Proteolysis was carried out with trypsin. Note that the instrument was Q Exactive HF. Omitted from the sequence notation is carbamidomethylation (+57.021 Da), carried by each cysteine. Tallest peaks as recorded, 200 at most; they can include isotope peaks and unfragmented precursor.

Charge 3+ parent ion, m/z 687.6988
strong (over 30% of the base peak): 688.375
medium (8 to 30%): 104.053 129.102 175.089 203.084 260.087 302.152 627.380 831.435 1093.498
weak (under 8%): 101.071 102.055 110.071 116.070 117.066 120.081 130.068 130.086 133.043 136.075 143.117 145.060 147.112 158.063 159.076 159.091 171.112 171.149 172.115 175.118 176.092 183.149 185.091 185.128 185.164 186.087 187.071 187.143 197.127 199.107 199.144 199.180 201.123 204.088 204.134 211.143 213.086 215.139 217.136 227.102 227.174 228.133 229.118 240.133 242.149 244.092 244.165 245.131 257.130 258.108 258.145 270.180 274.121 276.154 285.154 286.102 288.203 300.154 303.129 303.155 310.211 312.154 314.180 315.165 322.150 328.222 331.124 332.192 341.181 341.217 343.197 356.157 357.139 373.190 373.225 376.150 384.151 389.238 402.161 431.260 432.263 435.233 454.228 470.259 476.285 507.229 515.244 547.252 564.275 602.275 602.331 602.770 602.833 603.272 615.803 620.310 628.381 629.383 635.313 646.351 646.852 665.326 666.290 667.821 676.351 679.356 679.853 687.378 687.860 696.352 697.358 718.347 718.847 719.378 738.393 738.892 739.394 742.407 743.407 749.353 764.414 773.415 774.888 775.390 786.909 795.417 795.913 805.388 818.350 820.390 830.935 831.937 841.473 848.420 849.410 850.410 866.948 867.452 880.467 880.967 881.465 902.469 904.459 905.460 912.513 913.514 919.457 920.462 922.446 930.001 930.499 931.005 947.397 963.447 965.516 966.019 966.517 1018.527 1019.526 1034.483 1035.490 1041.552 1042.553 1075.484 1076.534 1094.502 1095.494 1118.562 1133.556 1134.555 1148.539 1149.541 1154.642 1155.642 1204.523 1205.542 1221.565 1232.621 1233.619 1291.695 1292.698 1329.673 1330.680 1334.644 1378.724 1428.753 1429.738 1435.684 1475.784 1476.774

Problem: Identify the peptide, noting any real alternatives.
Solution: {"MAVVANPSHLEAVDPVVQGK": 0.99}

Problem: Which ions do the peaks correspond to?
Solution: y1 147.112 | y2 204.134 | y3 332.192 | y4 431.260 | y6 627.380 | y7 742.407 | y8 841.473 | y9 912.513 | y10 1041.552 | y11 1154.642 | y12 1291.695 | y12^2+ 646.351 | y13 1378.724 | y14 1475.784 | y14^2+ 738.393 | y15^2+ 795.417 | y16^2+ 830.935 | y17^2+ 880.467 | y18^2+ 930.001 | y19^2+ 965.516 | b2 203.084 | b3 302.152 | b9^2+ 454.228 | y1-18 129.102 | y1-17 130.086 | y3-18 314.180 | y3-17 315.165 | a2 175.089 | int AV-28 143.117 | int AV 171.112 | int VV-28 171.149 | int PS 185.091 | int AN 186.087 | int PV 197.127 | int VV 199.144 | int DP 213.086 | int VQ 228.133 | int AVV 270.180 | int VAN 285.154 | int EAV 300.154 | int VDP 312.154 | int PSH 322.150 | int AVVA 341.217 | int PSHL 435.233 | int PSHLE 564.275 | int PSHLEA 635.313 | immonium Q 101.071 | immonium E 102.055 | immonium M 104.053 | immonium H 110.071 | int AV iso1 172.115 | a2 iso1 176.092 | b2 iso1 204.088 | b3 iso1 303.155 | y4 iso1 432.263 | y6 iso1 628.381 | y6 iso2 629.383 | y12^2+ iso1 646.852 | y14^2+ iso1 738.892 | y14^2+ iso2 739.394 | y7 iso1 743.407 | y15^2+ iso1 795.913 | y16^2+ iso1 831.435 | y16^2+ iso2 831.937 | y17^2+ iso1 880.967 | y17^2+ iso2 881.465 | y9 iso1 913.514 | y18^2+ iso1 930.499 | y18^2+ iso2 931.005 | y19^2+ iso1 966.019 | y19^2+ iso2 966.517 | y10 iso1 1042.553 | y11 iso1 1155.642 | y12 iso1 1292.698

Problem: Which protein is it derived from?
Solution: 2-oxoglutarate dehydrogenase, mitochondrial (LOC116302567, A0A6P8ILR2, Actinia tenebrosa), residues 356 to 375.

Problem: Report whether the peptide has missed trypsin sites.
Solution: Zero missed sites.

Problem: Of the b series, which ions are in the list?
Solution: b2, b3 and b9.

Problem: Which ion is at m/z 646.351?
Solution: m/z 646.351 is assigned as y12^2+, that is, the last 12 residues (HLEAVDPVVQGK), charge 2+.